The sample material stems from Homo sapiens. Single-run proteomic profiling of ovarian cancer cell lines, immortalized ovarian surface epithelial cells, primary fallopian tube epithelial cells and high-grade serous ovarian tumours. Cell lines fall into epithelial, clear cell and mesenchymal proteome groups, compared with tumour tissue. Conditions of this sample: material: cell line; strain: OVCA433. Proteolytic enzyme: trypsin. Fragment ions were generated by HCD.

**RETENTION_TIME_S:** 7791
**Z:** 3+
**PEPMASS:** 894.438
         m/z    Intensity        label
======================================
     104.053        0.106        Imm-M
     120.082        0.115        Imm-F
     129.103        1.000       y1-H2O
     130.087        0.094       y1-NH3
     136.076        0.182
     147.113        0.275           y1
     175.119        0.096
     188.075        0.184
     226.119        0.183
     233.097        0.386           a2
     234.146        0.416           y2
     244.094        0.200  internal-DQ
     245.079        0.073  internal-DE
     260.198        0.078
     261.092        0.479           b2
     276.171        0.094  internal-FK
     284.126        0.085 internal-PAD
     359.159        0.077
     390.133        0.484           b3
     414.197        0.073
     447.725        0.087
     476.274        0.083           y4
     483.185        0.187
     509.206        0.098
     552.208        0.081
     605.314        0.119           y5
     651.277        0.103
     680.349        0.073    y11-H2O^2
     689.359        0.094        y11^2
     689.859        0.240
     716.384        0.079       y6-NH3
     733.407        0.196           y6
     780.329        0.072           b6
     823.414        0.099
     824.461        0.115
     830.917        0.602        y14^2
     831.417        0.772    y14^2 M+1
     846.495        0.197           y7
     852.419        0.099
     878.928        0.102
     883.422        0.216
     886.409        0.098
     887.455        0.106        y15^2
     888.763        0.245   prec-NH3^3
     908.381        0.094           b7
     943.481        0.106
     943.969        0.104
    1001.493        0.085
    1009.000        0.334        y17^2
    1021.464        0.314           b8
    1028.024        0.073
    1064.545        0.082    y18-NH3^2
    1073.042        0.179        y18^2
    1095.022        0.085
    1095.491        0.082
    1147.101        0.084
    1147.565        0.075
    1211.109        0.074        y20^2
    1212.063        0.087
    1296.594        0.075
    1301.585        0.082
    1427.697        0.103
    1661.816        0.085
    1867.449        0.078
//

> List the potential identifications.
MEEFKDQLPADEC[Carbamidomethyl]NKLKEEISK (firm)